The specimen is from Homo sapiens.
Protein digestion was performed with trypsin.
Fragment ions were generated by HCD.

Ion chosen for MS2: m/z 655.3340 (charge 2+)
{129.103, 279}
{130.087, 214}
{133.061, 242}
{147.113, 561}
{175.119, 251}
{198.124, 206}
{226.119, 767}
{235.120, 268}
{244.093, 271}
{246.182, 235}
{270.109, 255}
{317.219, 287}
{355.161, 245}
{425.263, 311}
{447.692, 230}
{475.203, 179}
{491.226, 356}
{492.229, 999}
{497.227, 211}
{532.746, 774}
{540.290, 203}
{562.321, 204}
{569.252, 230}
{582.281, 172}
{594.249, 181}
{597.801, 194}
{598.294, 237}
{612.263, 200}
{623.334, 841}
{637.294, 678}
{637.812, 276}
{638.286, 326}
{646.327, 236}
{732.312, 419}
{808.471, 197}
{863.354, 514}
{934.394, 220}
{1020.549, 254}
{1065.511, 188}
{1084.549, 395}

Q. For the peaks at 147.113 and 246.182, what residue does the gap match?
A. They sit 99.069 apart, and that matches valine (V) (residue mass 99.068).

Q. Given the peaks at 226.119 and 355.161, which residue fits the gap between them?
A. The distance between the peaks is 129.042, which fits the residue mass of glutamate (E), 129.043.

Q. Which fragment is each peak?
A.
* 147.113 = y1
* 246.182 = y2
* 317.219 = y3
* 808.471 = y8
* 1084.549 = y10
* 226.119 = b2
* 355.161 = b3
* 447.692 = b8(2+)
* 497.227 = b9(2+)
* 532.746 = b10(2+)
* 582.281 = b11(2+)
* 129.103 = y1-H2O
* 130.087 = y1-NH3
* 1020.549 = y10-CH4SO
* 597.801 = y11-H2O(2+)
* 598.294 = y11-NH3(2+)
* 198.124 = a2
* 623.334 = prec-CH4SO(2+)
* 646.327 = prec-H2O(2+)

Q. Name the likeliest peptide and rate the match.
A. PQEM[+15.9949]GPHTVAVK
Certainty: 0.99

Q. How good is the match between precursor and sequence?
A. The theoretical value, m/z 655.3321, yields a relative error of +2.9 ppm.

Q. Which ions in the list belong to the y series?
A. y1, y2, y3, y8 and y10.